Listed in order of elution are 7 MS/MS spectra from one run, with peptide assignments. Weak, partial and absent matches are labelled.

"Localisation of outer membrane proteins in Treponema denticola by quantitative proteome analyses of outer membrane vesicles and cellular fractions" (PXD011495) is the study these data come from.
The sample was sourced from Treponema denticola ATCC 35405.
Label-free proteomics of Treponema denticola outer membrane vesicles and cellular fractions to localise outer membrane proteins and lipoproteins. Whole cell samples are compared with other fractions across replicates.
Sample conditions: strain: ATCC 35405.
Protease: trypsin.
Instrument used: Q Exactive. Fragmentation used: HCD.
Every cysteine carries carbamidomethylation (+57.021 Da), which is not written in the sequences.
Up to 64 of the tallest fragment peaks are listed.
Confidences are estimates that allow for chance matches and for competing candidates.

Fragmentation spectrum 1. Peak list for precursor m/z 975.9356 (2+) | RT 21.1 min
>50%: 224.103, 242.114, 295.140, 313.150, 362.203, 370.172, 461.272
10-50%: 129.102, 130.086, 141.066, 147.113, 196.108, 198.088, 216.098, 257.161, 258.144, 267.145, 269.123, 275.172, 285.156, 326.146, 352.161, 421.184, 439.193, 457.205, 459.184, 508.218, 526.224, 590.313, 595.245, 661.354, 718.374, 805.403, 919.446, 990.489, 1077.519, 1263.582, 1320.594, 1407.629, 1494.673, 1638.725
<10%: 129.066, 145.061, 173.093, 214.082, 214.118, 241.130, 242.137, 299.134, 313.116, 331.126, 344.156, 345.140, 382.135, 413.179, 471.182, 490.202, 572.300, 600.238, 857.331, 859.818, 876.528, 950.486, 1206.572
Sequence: [+26.0157]-GGTAGSSSGGESANSGAEVSQK, very likely
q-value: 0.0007
Fragment annotation: 129.066 internal AG | 129.102 y1-H2O+ | 130.086 y1-NH3+ | 141.066 b2+ | 145.061 internal GS | 147.113 y1+ | 173.093 internal TA | 198.088 internal SQ-H2O | 214.118 a3+ | 216.098 internal SQ | 224.103 b3-H2O+ | 242.114 b3+ | 257.161 y2-H2O+ | 258.144 y2-NH3+ | 275.172 y2+ | 285.156 a4+ | 295.140 b4-H2O+ | 313.150 b4+ | 331.126 internal SGGE | 345.140 internal GESA | 352.161 b5-H2O+ | 362.203 y3+ | 370.172 b5+ | 439.193 b6-H2O+ | 457.205 b6+ | 461.272 y4+ | 526.224 b7-H2O+ | 572.300 y5-H2O+ | 590.313 y5+ | 661.354 y6+ | 718.374 y7+ | 805.403 y8+ | 919.446 y9+ | 990.489 y10+ | 1077.519 y11+ | 1206.572 y12+ | 1263.582 y13+ | 1320.594 y14+ | 1407.629 y15+ | 1494.673 y16+ | 1638.725 y18+

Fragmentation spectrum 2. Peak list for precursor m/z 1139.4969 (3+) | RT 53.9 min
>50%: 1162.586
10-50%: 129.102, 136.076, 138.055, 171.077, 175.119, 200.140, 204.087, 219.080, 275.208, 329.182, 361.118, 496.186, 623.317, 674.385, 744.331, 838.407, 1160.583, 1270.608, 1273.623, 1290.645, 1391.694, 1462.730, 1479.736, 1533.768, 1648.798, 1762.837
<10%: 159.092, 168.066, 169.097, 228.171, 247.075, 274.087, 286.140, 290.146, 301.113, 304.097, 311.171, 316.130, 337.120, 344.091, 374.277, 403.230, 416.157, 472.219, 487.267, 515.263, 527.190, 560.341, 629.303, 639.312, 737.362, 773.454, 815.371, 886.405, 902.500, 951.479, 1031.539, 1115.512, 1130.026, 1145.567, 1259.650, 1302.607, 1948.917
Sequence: DMGGYSSNPAINQDHSM[+15.9949]DGYVEEEVNGEVKK via the M+1 peak, very likely
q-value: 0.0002
Fragment annotation: 129.102 y1-H2O+ | 136.076 imm Y | 219.080 a2+ | 247.075 b2+ | 275.208 y2+ | 286.140 internal GEV | 301.113 internal NGE | 304.097 b3+ | 329.182 y6-NH3++ | 361.118 b4+ | 374.277 y3+ | 560.341 y5+ | 639.312 internal PAINQD | 674.385 y6+ | 773.454 y7+ | 902.500 y8+ | 1031.539 y9+ | 1160.583 y10+ | 1259.650 y11+ | 1270.608 y23-CH4SO++ | 1302.607 y23++ | 1479.736 y13+

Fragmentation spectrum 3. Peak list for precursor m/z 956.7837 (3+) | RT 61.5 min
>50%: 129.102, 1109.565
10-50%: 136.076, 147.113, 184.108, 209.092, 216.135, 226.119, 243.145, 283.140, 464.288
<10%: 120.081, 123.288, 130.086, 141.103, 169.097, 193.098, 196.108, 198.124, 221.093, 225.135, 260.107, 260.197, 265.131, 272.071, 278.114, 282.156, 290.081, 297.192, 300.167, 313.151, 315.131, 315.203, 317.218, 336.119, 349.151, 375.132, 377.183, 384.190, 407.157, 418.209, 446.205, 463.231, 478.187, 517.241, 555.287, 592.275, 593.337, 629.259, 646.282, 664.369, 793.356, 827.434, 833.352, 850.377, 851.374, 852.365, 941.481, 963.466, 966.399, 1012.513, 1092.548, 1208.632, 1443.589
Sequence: NKGYECVDYGAADSKVPANYAEFGLK via the M+2 peak, near certain
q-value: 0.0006
Fragment annotation: 120.081 imm F | 129.102 y1-H2O+ | 130.086 y1-NH3+ | 136.076 imm Y | 141.103 internal PA-CO | 147.113 y1+ | 169.097 internal PA | 193.098 internal GY-CO | 198.124 internal SK-H2O | 216.135 internal SK | 221.093 internal GY | 225.135 b2-H2O+ | 226.119 b2-NH3+ | 243.145 b2+ | 260.107 internal CV | 260.197 y2+ | 272.071 internal EC-H2O | 278.114 internal NY | 282.156 b3-H2O+ | 283.140 b3-NH3+ | 290.081 internal EC | 297.192 internal SKV-H2O | 300.167 b3+ | 315.131 internal GAAD | 315.203 internal SKV | 317.218 y3+ | 336.119 internal DYG | 349.151 internal ANY | 375.132 internal CVD | 407.157 internal DYGA | 446.205 b4-NH3+ | 463.231 b4+ | 464.288 y4+ | 517.241 internal PANYA | 555.287 y10++ | 592.275 b5+ | 593.337 y5+ | 629.259 b11++ | 646.282 internal PANYAE | 664.369 y6+ | 827.434 y7+ | 851.374 b7+ | 941.481 y8+ | 966.399 b8+ | 1012.513 y9+ | 1092.548 y10-NH3+ | 1109.565 y10+ | 1208.632 y11+ | 1443.589 b13+

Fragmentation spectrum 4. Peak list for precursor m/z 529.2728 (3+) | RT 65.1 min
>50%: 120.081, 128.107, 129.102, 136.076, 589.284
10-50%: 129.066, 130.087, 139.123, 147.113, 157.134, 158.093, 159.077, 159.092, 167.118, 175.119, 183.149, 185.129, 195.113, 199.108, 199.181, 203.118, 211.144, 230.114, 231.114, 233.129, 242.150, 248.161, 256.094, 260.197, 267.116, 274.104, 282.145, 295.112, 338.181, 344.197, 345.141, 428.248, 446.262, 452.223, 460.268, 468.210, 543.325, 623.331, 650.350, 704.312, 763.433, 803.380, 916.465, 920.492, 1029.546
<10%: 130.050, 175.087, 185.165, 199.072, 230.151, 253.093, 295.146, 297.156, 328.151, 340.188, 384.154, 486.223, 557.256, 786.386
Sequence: [+42.0106]-LGDTGAILVDHNYR, very likely
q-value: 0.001
Fragment annotation: 128.107 a1+ | 136.076 imm Y | 158.093 y1-NH3+ | 175.119 y1+ | 185.129 a2+ | 195.113 b2-H2O+ | 230.114 internal TGA | 242.150 internal GAI | 256.094 internal GDT-H2O | 274.104 internal GDT | 295.146 y4++ | 328.151 b3+ | 338.181 y2+ | 345.141 internal DTGA | 452.223 y3+ | 468.210 b5-H2O+ | 486.223 b5+ | 557.256 b6+ | 589.284 y4+ | 704.312 y5+ | 803.380 y6+ | 916.465 y7+ | 1029.546 y8+

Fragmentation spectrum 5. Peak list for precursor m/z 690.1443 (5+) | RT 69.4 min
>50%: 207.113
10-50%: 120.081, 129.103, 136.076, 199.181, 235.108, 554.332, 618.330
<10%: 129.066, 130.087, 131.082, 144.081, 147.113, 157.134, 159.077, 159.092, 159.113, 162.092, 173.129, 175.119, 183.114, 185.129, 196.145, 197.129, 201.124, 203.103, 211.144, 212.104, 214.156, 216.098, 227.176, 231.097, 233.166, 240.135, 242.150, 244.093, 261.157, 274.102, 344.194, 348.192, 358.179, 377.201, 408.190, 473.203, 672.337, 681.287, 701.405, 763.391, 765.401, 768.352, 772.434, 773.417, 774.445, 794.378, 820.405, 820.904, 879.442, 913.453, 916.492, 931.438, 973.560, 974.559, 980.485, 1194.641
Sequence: SFLISADQAHALHPNYTEKNDITNFPLM[+15.9949]NK via the M+1 peak, very likely
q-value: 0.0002
Fragment annotation: 120.081 imm F | 129.103 y1-H2O+ | 130.087 y1-NH3+ | 131.082 y2++ | 136.076 imm Y | 147.113 y1+ | 157.134 internal AL-CO | 159.077 internal SA | 173.129 internal IS-CO | 183.114 internal IS-H2O | 185.129 internal AL | 199.181 internal LI-CO | 201.124 internal IS | 203.103 internal TE-CO | 207.113 a2+ | 211.144 internal PL | 212.104 internal PN | 216.098 internal TN | 227.176 internal LI | 231.097 internal TE | 235.108 b2+ | 244.093 internal DQ | 261.157 y2+ | 274.102 internal SAD | 344.194 y3-CH4SO+ | 348.192 b3+ | 358.179 internal PLM[+15.9949] | 408.190 y3+ | 554.332 y5-CH4SO+ | 618.330 y5+ | 765.401 y6+ | 879.442 y7+ | 913.453 y15-H2O++ | 916.492 y8-CH4SO+ | 980.485 y8+

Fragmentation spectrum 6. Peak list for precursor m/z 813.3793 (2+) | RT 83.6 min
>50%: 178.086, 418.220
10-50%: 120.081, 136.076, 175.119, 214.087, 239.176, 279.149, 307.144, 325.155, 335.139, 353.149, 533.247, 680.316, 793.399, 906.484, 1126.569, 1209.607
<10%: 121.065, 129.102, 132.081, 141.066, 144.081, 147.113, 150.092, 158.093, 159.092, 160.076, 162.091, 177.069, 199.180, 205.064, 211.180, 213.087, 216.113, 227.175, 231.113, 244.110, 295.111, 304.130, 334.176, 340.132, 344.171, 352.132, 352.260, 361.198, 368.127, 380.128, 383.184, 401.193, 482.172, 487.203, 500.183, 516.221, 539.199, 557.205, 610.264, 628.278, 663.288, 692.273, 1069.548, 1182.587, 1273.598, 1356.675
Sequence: [+42.0106]-YFM[+15.9949]GYLLFDGWR, very likely
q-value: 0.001
Fragment annotation: 120.081 imm F | 136.076 imm Y | 158.093 y1-NH3+ | 159.092 imm W | 175.119 y1+ | 177.069 internal M[+15.9949]G-CO | 178.086 a1+ | 199.180 internal LL-CO | 205.064 internal M[+15.9949]G | 216.113 internal GW-CO | 227.175 internal LL | 244.110 internal GW | 295.111 internal FM[+15.9949] | 325.155 a2+ | 334.176 internal GYL | 335.139 b2-H2O+ | 344.171 y2-NH3+ | 352.132 internal FM[+15.9949]G | 353.149 b2+ | 361.198 y2+ | 368.127 internal M[+15.9949]GY | 401.193 y3-NH3+ | 418.220 y3+ | 482.172 b3-H2O+ | 500.183 b3+ | 516.221 y4-NH3+ | 533.247 y4+ | 539.199 b4-H2O+ | 557.205 b4+ | 663.288 y5-NH3+ | 680.316 y5+ | 793.399 y6+ | 906.484 y7+ | 1069.548 y8+ | 1126.569 y9+ | 1209.607 y10-CH4SO+ | 1273.598 y10+ | 1356.675 y11-CH4SO+

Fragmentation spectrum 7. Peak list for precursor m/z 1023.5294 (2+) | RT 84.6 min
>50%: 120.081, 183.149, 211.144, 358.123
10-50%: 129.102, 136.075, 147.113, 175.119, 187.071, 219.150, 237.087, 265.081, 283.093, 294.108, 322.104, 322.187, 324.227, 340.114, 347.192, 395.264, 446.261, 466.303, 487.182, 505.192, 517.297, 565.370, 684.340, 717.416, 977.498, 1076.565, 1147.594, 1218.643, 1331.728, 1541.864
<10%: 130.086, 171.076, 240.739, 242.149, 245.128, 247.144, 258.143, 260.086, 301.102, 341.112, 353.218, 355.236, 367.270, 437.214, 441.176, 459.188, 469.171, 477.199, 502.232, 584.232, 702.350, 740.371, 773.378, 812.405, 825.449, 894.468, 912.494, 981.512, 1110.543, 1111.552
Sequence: [+42.0106]-EEGFPLIAAVMESIAVAEK, likely
Fragment annotation: 120.081 imm F | 129.102 y1-H2O+ | 130.086 y1-NH3+ | 147.113 y1+ | 183.149 internal PL-CO | 187.071 internal EG | 211.144 internal PL | 242.149 internal AAV | 245.128 internal FP | 258.143 y2-H2O+ | 283.093 b2-H2O+ | 301.102 b2+ | 324.227 internal PLI | 340.114 b3-H2O+ | 347.192 y3+ | 355.236 internal IAAV | 358.123 b3+ | 395.264 internal PLIA | 446.261 y4+ | 466.303 internal PLIAA | 477.199 a4+ | 487.182 b4-H2O+ | 505.192 b4+ | 517.297 y5+ | 565.370 internal PLIAAV | 584.232 b5-H2O+ | 717.416 y7+ | 977.498 y9+ | 1076.565 y10+ | 1147.594 y11+ | 1218.643 y12+ | 1331.728 y13+ | 1541.864 y15+